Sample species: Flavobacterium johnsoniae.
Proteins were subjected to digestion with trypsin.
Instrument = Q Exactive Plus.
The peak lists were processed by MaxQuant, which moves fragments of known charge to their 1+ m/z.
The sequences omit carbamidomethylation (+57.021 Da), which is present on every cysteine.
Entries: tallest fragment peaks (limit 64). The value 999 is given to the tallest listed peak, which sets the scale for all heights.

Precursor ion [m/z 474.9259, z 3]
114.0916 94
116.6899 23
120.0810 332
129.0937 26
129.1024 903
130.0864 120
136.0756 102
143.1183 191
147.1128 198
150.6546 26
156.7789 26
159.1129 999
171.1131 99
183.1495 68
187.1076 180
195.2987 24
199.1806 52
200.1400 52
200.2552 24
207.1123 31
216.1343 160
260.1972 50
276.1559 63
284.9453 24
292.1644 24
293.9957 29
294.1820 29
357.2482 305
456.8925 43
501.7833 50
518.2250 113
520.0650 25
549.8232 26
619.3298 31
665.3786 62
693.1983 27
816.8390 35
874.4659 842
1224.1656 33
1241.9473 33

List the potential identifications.
- SVFSKPASFDPIK - 99%

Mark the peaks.
immonium F 120.0810
y1-H2O 129.1024
y1-NH3 130.0864
y1 147.1128
a2 159.1129
b2 187.1076
int(SK) 216.1343
y2 260.1972
y3 357.2482
y9²⁺ 501.7833
int(PASFD) 518.2250
y8 874.4659